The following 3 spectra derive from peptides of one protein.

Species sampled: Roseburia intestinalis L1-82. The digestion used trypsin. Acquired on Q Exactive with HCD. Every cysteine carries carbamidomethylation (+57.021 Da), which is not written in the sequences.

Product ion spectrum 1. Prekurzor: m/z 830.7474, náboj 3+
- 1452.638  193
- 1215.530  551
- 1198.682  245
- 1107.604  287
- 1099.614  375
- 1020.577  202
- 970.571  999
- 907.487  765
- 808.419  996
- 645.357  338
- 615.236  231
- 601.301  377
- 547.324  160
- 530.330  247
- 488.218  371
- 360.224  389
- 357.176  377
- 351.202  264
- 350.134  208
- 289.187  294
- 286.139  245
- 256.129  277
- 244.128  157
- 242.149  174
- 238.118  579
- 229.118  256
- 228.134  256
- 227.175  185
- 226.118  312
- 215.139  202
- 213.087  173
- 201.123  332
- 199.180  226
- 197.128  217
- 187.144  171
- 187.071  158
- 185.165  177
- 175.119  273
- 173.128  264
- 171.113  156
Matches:
* AGVEMIGGQEGADPASIVYDAVAAAK - 99%
Interpreted peaks:
- internal IG, 171.113
- internal EG, 187.071
- y(2)-NH3, 201.123
- internal DP, 213.087
- b(3), 228.134
- internal VE, 229.118
- internal PAS-H2O, 238.118
- internal AVA, 242.149
- internal PAS, 256.129
- internal GVE, 286.139
- y(3), 289.187
- internal YDA, 350.134
- b(4), 357.176
- y(4), 360.224
- b(5), 488.218
- y(6), 530.330
- b(6), 601.301
- y(7), 645.357
- y(8), 808.419
- y(9), 907.487
- y(10), 1020.577
- y(11), 1107.604
- b(13), 1215.530
- b(16)-H2O, 1452.638

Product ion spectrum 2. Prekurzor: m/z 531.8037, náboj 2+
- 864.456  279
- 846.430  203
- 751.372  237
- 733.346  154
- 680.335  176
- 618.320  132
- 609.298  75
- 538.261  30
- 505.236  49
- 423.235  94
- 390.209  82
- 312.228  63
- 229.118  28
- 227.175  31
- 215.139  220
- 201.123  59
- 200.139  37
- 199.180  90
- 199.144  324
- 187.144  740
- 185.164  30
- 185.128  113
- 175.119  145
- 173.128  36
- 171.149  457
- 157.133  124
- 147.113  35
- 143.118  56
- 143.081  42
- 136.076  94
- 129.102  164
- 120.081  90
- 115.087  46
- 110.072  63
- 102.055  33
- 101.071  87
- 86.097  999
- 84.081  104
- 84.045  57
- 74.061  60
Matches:
* VVLAAADTFR - 99%
Interpreted peaks:
- imm(T), 74.061
- imm(L/I), 86.097
- internal AA-CO, 115.087
- imm(F), 120.081
- internal AA, 143.081
- internal LA-CO, 157.133
- a(2), 171.149
- y(1), 175.119
- internal LA, 185.128
- b(2), 199.144
- b(3), 312.228
- y(3), 423.235
- y(4), 538.261
- y(5), 609.298
- y(6), 680.335
- y(7), 751.372
- y(8), 864.456

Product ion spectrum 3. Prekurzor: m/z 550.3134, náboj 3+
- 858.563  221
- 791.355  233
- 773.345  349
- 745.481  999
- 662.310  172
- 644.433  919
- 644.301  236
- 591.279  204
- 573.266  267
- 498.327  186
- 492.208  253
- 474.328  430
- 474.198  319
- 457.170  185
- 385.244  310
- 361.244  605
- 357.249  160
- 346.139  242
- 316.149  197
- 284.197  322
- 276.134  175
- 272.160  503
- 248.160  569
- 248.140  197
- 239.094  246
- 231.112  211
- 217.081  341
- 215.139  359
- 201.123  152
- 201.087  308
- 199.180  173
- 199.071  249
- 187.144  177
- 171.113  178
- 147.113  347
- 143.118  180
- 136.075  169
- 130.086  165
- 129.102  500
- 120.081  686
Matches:
* QFSEVAEITGIILTK - 99%
Interpreted peaks:
- imm(F), 120.081
- y(1)-H2O, 129.102
- y(1)-NH3, 130.086
- internal VA-CO, 143.118
- y(1), 147.113
- internal VA, 171.113
- internal IT-CO, 187.144
- internal SE-H2O, 199.071
- internal AE, 201.087
- internal IT, 215.139
- internal SE, 217.081
- a(2), 248.140
- y(2), 248.160
- internal ITG, 272.160
- b(2), 276.134
- internal GII, 284.197
- internal SEV, 316.149
- b(3)-NH3, 346.139
- y(3), 361.244
- internal ITGI, 385.244
- b(4)-H2O, 474.198
- y(4), 474.328
- b(4), 492.208
- b(5)-H2O, 573.266
- b(5), 591.279
- b(6)-H2O, 644.301
- y(6), 644.433
- b(6), 662.310
- y(7), 745.481
- b(7)-H2O, 773.345
- b(7), 791.355
- y(8), 858.563

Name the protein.
Signal recognition particle receptor FtsY (ftsY, C7GEW1).

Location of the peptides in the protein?
VVLAAADTFR (137-146), AGVEMIGGQEGADPASIVYDAVAAAK (160-185), QFSEVAEITGIILTK (246-260).

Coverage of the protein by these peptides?
A total of 51 of 314 residues (16%).